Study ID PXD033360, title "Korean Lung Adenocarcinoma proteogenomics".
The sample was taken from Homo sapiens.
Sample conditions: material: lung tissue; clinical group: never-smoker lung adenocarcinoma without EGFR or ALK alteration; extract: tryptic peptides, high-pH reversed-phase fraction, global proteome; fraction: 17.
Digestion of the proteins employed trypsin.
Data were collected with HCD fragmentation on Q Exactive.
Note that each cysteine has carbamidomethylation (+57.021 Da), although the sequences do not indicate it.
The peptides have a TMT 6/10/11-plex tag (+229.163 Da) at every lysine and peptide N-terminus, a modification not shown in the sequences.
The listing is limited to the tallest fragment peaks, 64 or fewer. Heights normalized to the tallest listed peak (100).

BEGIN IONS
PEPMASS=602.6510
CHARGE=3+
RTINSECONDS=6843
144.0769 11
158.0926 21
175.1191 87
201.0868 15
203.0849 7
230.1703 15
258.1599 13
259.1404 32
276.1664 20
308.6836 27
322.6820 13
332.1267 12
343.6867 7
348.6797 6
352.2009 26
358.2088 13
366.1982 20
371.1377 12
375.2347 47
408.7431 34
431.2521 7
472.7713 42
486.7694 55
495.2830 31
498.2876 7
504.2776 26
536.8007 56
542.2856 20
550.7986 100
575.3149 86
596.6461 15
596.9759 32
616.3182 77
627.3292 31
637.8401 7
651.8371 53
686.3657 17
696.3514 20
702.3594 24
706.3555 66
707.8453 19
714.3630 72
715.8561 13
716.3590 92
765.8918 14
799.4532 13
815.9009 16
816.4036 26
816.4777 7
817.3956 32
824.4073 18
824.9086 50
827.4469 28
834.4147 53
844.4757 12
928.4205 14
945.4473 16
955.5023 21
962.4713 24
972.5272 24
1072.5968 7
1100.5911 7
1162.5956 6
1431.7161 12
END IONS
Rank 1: ERESLQQMAEVTR, near certain, 99%
PTMs: only the fixed ones
Peak assignments:
158.0926,y1-17
175.1191,y1
201.0868,internal AE
203.0849,internal MA
230.1703,intact tag
258.1599,b2(2+)
259.1404,y2-17
276.1664,y2
322.6820,b3(2+)
332.1267,internal MAE
358.2088,y3-17
366.1982,b4(2+)
375.2347,y3
486.7694,b6(2+)
498.2876,b2-17
504.2776,y4
542.2856,b7-17(2+)
550.7986,b7(2+)
575.3149,y5
596.6461,precursor-18(3+)
596.9759,precursor-17(3+)
616.3182,b8(2+)
627.3292,b3-17
651.8371,b9(2+)
706.3555,y6
707.8453,b10-17(2+)
714.3630,b4-17
715.8561,y12-17(2+)
716.3590,b10(2+)
765.8918,b11(2+)
816.4777,a5
827.4469,b5-17
834.4147,y7
844.4757,b5
945.4473,y8-17
955.5023,b6-17
962.4713,y8
972.5272,b6
1072.5968,a7
1100.5911,b7
1162.5956,y10
1431.7161,b10